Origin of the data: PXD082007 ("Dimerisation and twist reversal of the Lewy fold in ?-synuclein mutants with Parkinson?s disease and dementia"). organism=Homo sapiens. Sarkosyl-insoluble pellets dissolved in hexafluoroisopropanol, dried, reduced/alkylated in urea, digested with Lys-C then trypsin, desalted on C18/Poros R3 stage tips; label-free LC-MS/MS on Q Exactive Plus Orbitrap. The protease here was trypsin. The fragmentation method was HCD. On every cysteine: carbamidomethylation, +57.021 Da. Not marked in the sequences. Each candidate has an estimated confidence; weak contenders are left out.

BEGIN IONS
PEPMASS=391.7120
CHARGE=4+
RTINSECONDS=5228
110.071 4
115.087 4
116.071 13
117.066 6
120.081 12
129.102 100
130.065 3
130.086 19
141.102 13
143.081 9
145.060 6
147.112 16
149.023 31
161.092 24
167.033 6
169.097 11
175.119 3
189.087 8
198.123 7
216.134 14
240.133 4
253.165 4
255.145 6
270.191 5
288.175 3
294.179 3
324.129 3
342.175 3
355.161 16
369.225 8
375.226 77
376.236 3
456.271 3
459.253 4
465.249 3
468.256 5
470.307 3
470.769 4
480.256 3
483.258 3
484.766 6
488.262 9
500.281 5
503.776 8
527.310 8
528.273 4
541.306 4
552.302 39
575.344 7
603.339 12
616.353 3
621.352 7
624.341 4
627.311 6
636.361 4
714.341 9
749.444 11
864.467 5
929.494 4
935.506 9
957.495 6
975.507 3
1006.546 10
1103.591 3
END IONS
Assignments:
  147.112 y1
  294.179 y2
  480.256 y3
  636.361 y4
  749.444 y5
  375.226 y5²⁺
  864.467 y6
  935.506 y7
  468.256 y7²⁺
  1006.546 y8
  503.776 y8²⁺
  1103.591 y9
  552.302 y9²⁺
  616.353 y10²⁺
  459.253 y12³⁺
  488.262 y13³⁺
  189.087 b2
  129.102 y1-H2O
  130.086 y1-NH3
  342.175 b8-NH3²⁺
  627.311 b12-NH3²⁺
  161.092 a2
  115.087 int AA-CO
  117.066 int SG-CO
  141.102 int PA-CO
  143.081 int AA
  145.060 int SG
  169.097 int PA
  198.123 int SK-H2O
  216.134 int SK
  240.133 int PAA
  270.191 int IR
  355.161 int PAAD
  456.271 int IRW
  603.339 int IRWF
  624.341 int PAADIR
  120.081 imm(F)
Peptide: TSGSKPAADIRWFK
Probability correct: 99%
Chemical formula: C71H110N20O20; Calculated mass: 1562.8205 Da; Precursor mass error: -1.0 ppm; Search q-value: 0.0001; Protein's organism: Homo sapiens; Stretches of unproven order: G3-S4